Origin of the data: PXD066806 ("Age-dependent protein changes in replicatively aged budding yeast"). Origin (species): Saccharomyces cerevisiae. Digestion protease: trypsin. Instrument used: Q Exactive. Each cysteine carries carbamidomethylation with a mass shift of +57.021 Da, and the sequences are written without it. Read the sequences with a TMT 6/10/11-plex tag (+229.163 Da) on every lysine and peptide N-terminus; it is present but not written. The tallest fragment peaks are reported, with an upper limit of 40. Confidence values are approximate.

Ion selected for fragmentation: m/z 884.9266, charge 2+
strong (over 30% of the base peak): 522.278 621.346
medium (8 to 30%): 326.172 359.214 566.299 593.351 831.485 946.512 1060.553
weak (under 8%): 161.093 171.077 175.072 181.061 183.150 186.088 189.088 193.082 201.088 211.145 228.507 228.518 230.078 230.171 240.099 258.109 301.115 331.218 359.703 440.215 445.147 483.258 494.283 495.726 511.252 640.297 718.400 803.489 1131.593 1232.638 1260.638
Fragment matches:
  193.082 y2
  359.214 b1
  522.278 b2
  621.346 b3
  718.400 b4
  831.485 b5
  946.512 b6
  1060.553 b7
  1131.593 b8
  1260.638 b9
  175.072 y2-18
  331.218 a1
  494.283 a2
  593.351 a3
  803.489 a5
  1232.638 a9
  161.093 int(ST-28)
  171.077 int(ST-18)
  183.150 int(PL-28)
  186.088 int(NA)
  189.088 int(ST)
  201.088 int(AE)
  211.145 int(PL)
  230.078 int(DN)
  240.099 int(EQ-18)
  258.109 int(EQ)
  301.115 int(DNA)
  326.172 int(PLD)
  440.215 int(PLDN)
  511.252 int(PLDNA)
  640.297 int(PLDNAE)
  230.171 cleaved tag
First choice: EYVPLDNAEQSTSS
Certainty: 99%
Modifications: only the fixed ones
Molecular formula: C72[13C]4H118N17[15N]O30
Calculated mass: 1767.8366 Da
Mass error: +1.2 ppm
Intensity explained: 90%
Bond coverage: 10 of 13
From protein: H/ACA ribonucleoprotein complex subunit CBF5 (CBF5, P33322)
Location: 385-398
Termini: one end was not made by the enzyme